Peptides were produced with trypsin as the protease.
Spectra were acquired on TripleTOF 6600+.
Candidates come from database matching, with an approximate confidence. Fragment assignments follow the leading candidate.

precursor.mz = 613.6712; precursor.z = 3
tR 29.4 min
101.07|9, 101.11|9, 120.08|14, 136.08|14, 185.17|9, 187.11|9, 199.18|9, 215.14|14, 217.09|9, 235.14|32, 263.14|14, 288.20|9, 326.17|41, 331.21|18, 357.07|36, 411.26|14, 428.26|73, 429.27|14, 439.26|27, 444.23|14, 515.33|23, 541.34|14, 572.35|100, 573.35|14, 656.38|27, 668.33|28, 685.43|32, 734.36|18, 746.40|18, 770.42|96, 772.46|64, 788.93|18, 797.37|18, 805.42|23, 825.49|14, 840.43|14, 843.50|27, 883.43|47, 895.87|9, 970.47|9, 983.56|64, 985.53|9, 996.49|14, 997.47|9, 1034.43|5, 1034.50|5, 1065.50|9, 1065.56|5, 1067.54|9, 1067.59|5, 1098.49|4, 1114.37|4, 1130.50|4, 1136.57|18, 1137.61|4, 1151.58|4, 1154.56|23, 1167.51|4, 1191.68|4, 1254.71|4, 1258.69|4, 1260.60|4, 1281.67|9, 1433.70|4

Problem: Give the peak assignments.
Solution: 288.20 y2 +IR; 515.33 y4 +NL; 572.35 y5 +G; 685.43 y6 +L; 772.46 y7 +S; 843.50 y8 +A; 788.93 y14 2+; 263.14 b2 +YV; 883.43 b7; 996.49 b8 +L; 1067.54 b9 +A; 1154.56 b10 +S; 825.49 y8-H2O; 1136.57 b10-H2O; 235.14 a2; 136.08 imm. Y

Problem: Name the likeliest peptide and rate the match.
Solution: YVAKYEELASLGNLIR - confident, 99%

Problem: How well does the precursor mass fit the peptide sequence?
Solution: We calculate m/z 613.6719, so the error is -1.1 ppm.